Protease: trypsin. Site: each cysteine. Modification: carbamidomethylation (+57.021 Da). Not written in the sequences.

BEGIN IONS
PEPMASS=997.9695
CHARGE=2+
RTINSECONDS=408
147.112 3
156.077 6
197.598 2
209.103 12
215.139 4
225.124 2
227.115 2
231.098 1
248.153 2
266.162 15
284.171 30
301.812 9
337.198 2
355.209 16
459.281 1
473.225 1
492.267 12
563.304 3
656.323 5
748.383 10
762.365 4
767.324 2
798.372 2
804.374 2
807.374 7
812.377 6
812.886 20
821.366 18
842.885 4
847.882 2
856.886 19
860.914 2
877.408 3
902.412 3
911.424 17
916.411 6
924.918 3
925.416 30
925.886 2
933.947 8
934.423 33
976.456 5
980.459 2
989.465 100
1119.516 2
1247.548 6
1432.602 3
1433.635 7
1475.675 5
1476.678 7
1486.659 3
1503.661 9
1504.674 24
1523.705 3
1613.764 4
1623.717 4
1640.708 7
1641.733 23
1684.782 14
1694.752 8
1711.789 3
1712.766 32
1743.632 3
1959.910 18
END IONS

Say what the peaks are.
147.112 y1 +K
284.171 y2 +H
355.209 y3 +A
492.267 y4 +H
563.304 y5 +A
748.383 y7 +GQ
812.377 y14++
473.225 b4
1247.548 b10
1503.661 b13 +GQA
1640.708 b14 +H
1711.789 b15 +A
924.918 b16++ +H
266.162 y2-H2O
337.198 y3-H2O
1504.674 y13-H2O
225.124 b2-H2O
1486.659 b13-NH3
1623.717 b14-NH3
1694.752 b15-NH3
847.882 b15-NH3++
916.411 b16-NH3++
215.139 a2
1475.675 a13
989.465 prec-NH3++
209.103 internal AH
231.098 internal ET
1476.678 a13 13C

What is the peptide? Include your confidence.
EIETPDRYNEGQAHAHK (confidence 0.99)

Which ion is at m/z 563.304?
The peak at m/z 563.304 is the ion y5, which here means the last 5 residues (AHAHK), charge 1+.

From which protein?
Uncharacterized protein (SMACR_05766, A0A8S8ZQQ4), residues 52 to 68.

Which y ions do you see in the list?
y1, y2, y3, y4, y5, y7 and y14.